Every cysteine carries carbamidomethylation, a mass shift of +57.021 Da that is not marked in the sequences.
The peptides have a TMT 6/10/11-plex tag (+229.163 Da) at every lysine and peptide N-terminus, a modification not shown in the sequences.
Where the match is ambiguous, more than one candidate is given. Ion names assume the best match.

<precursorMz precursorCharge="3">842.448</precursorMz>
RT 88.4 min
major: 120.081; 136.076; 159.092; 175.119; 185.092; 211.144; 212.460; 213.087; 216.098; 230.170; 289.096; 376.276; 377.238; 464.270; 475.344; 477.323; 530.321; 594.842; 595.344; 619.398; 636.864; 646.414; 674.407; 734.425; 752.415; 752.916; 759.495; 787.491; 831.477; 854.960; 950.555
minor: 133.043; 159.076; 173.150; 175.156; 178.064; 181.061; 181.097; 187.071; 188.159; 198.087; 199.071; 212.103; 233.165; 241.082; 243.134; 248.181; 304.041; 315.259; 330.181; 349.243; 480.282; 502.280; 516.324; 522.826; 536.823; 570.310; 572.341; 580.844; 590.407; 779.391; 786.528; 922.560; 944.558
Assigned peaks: {"230.170": "intact tag", "376.276": "y1", "787.491": "b5", "674.407": "b4", "136.076": "imm(Y)", "619.398": "y4", "464.270": "b2", "950.555": "b6", "120.081": "imm(F)", "377.238": "b1", "646.414": "a4", "475.344": "y2", "759.495": "a5", "133.043": "imm(C(cam))", "349.243": "a1", "922.560": "a6", "779.391": "y12-H2O^2"}
Sequences that fit:
- FSPLLYCQSQELPNGSVK, 0.90
Backbone bonds with an ion: 8 of 17
Protein match: Na(+)/H(+) exchange regulatory cofactor NHE-RF3 (Pdzk1, Q9JIL4)
Position in protein: 333-350
Organism: Mus musculus
Measured neutral mass: 2524.322 Da
Order not shown by the fragments: P3-L4, C7-N14, G15-S16

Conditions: Organism: Mus musculus. Conditions of this sample: material: liver. Peptides were generated by digestion with trypsin. The experiment used Q Exactive HF as its mass spectrometer.